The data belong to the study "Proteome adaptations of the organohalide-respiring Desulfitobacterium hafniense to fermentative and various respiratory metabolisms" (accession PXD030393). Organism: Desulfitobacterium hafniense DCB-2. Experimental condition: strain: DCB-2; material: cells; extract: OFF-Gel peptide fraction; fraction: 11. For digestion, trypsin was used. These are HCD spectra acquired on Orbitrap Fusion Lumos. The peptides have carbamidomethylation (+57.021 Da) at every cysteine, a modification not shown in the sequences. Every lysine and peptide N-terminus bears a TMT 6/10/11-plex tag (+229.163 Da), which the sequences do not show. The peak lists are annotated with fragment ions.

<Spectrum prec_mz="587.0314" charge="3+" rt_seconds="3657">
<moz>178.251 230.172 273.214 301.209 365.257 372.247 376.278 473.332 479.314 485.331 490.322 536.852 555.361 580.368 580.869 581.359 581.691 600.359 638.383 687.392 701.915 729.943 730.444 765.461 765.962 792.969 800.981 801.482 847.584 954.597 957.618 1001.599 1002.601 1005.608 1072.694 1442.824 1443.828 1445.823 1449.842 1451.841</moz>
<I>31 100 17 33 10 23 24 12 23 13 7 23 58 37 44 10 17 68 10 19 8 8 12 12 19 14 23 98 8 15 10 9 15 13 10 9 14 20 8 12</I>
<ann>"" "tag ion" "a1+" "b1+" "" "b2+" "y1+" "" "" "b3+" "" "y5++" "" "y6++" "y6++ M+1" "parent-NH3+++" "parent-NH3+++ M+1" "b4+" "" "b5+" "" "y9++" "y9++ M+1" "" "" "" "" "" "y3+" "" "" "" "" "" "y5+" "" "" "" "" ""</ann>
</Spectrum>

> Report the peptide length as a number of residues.
10 residues.

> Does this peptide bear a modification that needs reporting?
None.

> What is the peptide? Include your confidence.
1. AALDSPQNKK | 99%